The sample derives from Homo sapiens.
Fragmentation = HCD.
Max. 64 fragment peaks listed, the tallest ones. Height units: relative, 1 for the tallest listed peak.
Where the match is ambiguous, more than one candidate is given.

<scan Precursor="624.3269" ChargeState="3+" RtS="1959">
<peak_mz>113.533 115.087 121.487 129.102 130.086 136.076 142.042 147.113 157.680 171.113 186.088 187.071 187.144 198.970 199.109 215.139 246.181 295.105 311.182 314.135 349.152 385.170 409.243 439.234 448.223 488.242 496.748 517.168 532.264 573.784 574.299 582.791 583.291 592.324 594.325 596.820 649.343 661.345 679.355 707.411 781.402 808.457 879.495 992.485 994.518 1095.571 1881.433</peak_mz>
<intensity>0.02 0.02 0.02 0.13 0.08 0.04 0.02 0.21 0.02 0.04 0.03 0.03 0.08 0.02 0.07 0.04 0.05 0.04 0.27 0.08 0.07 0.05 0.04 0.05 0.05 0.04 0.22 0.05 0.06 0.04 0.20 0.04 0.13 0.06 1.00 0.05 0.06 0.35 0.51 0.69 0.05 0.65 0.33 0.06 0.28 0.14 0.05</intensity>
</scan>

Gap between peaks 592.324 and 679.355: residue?
Spacing 87.031 -> serine (S), residue mass 87.032.

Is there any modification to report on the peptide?
No modification to report.

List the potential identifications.
#1 PGRPPSSPTDATIGQYVK [very high]

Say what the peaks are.
129.10 y1-H2O, 130.09 y1-NH3, 136.08 imm Y, 147.11 y1, 171.11 internal IG, 186.09 internal GQ, 187.07 internal DA, 187.14 internal TI-CO, 199.11 internal PT, 215.14 internal TI, 246.18 y2, 311.18 b3, 314.14 internal PTD, 349.15 internal GQY, 385.17 internal PTDA, 409.24 y3, 439.23 b9++, 448.22 internal GQYV, 496.75 b10++, 532.26 b11++, 573.78 b12-H2O++, 582.79 b12++, 592.32 b6, 594.33 y5, 596.82 y11++, 661.35 b7-H2O, 679.36 b7, 707.41 y6, 808.46 y7, 879.50 y8, 992.49 b10, 994.52 y9, 1095.57 y10